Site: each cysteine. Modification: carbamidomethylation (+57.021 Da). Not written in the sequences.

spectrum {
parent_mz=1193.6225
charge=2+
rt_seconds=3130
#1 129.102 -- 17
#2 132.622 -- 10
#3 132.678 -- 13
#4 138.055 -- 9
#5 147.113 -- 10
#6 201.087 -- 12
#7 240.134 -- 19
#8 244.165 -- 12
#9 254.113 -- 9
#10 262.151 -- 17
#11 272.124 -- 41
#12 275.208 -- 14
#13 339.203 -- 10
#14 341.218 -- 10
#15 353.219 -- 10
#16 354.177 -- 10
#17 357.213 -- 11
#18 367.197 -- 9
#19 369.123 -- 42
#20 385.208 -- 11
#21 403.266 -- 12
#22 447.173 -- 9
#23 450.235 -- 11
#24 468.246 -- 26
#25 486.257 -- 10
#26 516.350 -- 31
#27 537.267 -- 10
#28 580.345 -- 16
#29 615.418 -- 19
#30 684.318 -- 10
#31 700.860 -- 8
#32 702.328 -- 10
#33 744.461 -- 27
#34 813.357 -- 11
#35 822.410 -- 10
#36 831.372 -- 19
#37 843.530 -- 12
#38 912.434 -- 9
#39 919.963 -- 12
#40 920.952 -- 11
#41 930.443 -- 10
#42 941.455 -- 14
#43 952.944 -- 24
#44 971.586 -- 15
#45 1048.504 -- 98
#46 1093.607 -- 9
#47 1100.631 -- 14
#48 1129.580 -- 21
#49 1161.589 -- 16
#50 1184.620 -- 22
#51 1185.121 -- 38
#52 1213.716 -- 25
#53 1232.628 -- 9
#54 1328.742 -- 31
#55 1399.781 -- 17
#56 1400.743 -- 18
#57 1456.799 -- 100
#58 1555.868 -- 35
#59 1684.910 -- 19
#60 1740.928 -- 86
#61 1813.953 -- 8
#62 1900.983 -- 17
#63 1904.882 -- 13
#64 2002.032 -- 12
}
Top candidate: EAALTSEEVGADLEQVEVLQKK (firm)
Mods: none; Chemical formula: C102H172N26O39; Precursor mass error: +1.2 ppm; Bond coverage: 20 of 21; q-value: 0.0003; From protein: Spectrin alpha chain, non-erythrocytic 1 (SPTAN1, Q13813); Protein's organism: Homo sapiens
Assignments: {"y1-H2O": 129.102, "y1": 147.113, "b2": 201.087, "b3-H2O": 254.113, "b3": 272.124, "y2": 275.208, "internal VLQ": 341.218, "a4": 357.213, "b4-H2O": 367.197, "b4": 385.208, "y3": 403.266, "internal TSEE": 447.173, "b5-H2O": 468.246, "b5": 486.257, "y4": 516.350, "y5": 615.418, "b7-H2O": 684.318, "b7": 702.328, "y6": 744.461, "b8-H2O": 813.357, "b8": 831.372, "y7": 843.530, "b9-H2O": 912.434, "b9": 930.443, "y8": 971.586, "y9": 1100.631, "p-H2O++": 1184.620, "p-H2O++ 13C": 1185.121, "y10": 1213.716, "y11": 1328.742, "y12": 1399.781, "y13": 1456.799, "y14": 1555.868, "y15": 1684.910, "y16": 1813.953, "y17": 1900.983, "y18": 2002.032}

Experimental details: Taxonomy: Homo sapiens. The peptides come from proteins digested with trypsin. The instrument was Q Exactive, and the fragmentation method was HCD.